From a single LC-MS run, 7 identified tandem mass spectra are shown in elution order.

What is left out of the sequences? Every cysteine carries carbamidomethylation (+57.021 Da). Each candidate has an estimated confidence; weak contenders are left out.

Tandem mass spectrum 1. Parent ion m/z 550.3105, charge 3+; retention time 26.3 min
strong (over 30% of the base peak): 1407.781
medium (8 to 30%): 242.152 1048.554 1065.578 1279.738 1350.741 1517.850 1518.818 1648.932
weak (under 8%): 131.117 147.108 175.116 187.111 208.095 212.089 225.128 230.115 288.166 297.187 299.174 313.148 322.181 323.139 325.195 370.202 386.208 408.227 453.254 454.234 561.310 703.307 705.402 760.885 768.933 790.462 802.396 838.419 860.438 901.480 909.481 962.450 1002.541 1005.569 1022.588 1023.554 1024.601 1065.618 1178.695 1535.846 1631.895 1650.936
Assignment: IQGATIPINQARPNR - 99%
Modified residues: none; Molecular formula: C70H121N25O21; Order not fixed by the main ion series: P7-R12, P13-N14
Peaks accounted for: 1407.781 y13; 1648.932 parent; 1065.578 y9; 1279.738 y11; 1518.818 y14-NH3; 1517.850 y14-H2O; 242.152 b2; 1350.741 y12; 1048.554 y9-NH3; 225.128 b2-NH3; 1178.695 y10; 1535.846 y14; 838.419 y7-NH3; 299.174 b3; 230.115 internal GAT; 386.208 y3; 325.195 internal ARP; 454.234 b5-NH3; 453.254 b5-H2O; 370.202 b4; 175.116 y1

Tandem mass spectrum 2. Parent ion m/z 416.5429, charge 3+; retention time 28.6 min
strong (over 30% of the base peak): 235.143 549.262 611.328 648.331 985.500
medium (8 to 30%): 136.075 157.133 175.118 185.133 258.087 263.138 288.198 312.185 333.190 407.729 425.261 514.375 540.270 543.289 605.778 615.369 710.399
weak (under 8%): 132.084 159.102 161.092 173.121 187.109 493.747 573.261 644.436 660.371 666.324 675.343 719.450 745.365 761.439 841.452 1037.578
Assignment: YVGSMVADIHR - 99%
Modified residues: none; Molecular formula: C54H86N16O16S; Order not fixed by the main ion series: Y1-V2, G3-S4
Peaks accounted for: 611.328 y5; 235.143 a2; 985.500 y9; 136.075 imm(Y); 540.270 y4; 710.399 y6; 425.261 y3; 312.185 y2; 175.118 y1; 263.138 b2; 841.452 y7

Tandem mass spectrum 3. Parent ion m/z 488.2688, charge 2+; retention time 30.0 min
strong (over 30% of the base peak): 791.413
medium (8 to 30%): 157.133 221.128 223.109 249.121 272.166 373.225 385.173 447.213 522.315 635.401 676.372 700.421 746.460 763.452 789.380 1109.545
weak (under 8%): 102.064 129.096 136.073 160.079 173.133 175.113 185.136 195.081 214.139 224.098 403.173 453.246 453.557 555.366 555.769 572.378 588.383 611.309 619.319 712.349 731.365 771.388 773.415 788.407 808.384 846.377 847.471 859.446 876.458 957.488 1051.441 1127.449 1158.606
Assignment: ALDFRTPR - 99%
Modified residues: none; Molecular formula: C43H70N14O12; Order not fixed by the main ion series: A1-L2
Peaks accounted for: 791.413 y6; 676.372 y5; 157.133 a2; 447.213 b4; 373.225 y3; 272.166 y2; 185.136 b2; 175.113 y1; 773.415 y6-H2O

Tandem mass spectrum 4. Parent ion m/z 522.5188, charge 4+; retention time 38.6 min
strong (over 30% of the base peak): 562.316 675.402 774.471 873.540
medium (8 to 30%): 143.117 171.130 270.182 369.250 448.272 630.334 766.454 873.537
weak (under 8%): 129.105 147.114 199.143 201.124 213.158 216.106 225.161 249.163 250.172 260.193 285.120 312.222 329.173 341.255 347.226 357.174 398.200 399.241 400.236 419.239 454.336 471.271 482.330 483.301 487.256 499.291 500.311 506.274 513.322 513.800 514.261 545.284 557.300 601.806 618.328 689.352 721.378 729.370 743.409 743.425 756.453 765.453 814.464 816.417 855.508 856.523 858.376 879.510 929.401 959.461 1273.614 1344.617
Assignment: RAATVMLAAGWTHSSPAGFR - 90%
Modified residues: none; Molecular formula: C92H143N29O25S; Order not fixed by the main ion series: R1-T4, G10-W11, T12-H13, P16-R20
Peaks accounted for: 630.334 b6; 1344.617 y13; 499.291 b5; 1273.614 y12; 729.370 y14++; 721.378 y7; 959.461 y9; 514.261 b15+++; 743.425 b7; 814.464 b8; 601.806 y11++; 400.236 b4
Likely co-fragmented peptide: GIVVLNTSLK, 2+, precursor 522.32. Ions: 147.114 y1; 260.193 y2; 270.182 b3; 347.226 y3; 369.250 b4; 448.272 y4; 482.330 b5; 562.316 y5; 675.402 y6; 774.471 y7; 873.540 y8

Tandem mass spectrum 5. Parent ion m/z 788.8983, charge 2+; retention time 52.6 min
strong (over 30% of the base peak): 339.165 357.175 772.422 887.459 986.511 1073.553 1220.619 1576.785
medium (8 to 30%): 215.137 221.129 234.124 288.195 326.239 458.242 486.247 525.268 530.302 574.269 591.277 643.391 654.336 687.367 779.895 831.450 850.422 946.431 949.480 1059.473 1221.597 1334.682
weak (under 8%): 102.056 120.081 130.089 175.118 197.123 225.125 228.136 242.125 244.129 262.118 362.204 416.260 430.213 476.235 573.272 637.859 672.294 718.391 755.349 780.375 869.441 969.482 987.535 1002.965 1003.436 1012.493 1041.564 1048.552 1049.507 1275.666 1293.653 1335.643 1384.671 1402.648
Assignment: ELNFSVDEINQIR - 99%
Modified residues: none; Molecular formula: C68H109N19O24; Order not fixed by the main ion series: E1-L2
Peaks accounted for: 1073.553 y9; 887.459 y7; 1576.785 parent; 986.511 y8; 1220.619 y10; 772.422 y6; 339.165 b3-H2O; 357.175 b3; 530.302 y4; 643.391 y5; 591.277 b5; 1334.682 y11; 288.195 y2; 215.137 a2; 234.124 internal NF-CO; 779.895 parent-H2O++; 486.247 b4-H2O; 573.272 b5-H2O; 262.118 internal NF; 225.125 b2-H2O; 228.136 internal LN; 780.375 parent-NH3++; 1402.648 b12; 175.118 y1; 969.482 y8-NH3; 416.260 y3; 869.441 y7-H2O; 102.056 a1; 1384.671 b12-H2O; 120.081 imm(F)

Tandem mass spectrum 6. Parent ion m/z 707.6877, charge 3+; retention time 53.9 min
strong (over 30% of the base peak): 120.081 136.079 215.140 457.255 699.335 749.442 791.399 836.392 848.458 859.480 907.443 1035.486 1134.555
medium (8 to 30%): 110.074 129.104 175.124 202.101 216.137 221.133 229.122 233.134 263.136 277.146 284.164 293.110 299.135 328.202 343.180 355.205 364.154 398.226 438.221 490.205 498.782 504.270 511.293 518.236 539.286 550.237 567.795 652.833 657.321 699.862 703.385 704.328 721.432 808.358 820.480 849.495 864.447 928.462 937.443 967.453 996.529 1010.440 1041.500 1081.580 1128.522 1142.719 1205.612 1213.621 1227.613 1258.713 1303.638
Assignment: AVEHADGGVAAGVAVLDNPYPV - 90%
Modified residues: none; Molecular formula: C94H145N25O31; Order not fixed by the main ion series: A1-V9, A11-G12, D17-Y20, P21-V22
Peaks accounted for: 215.140 y2; 836.392 b9; 907.443 b10; 1035.486 b12; 1134.555 b13; 652.833 b15++; 704.328 y6; 1205.612 b14

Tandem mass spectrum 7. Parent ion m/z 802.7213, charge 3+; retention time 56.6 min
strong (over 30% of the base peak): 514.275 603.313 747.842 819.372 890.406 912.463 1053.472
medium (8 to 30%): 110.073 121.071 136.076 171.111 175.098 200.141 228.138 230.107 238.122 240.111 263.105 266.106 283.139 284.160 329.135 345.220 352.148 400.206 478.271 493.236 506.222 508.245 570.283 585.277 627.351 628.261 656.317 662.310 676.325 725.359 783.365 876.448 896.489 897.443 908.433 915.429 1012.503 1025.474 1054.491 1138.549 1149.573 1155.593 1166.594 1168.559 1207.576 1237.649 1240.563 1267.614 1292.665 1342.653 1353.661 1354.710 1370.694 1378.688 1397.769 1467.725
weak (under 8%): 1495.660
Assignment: AVTLQGNLDPCALYASEEEIGR - 90%
Modified residues: only the fixed ones; Molecular formula: C102H164N28O37S; Order not fixed by the main ion series: A1-V2, T3-D9, P10-A12, S16-E17, I20-R22
Peaks accounted for: 890.406 y8; 1053.472 y9; 912.463 b9; 819.372 y7; 603.313 y5; 747.842 y13++; 1353.661 b13; 585.277 y5-H2O; 1054.491 y9 13C; 345.220 y3; 136.076 imm(Y); 171.111 b2; 1240.563 b12

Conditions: The protease here was trypsin.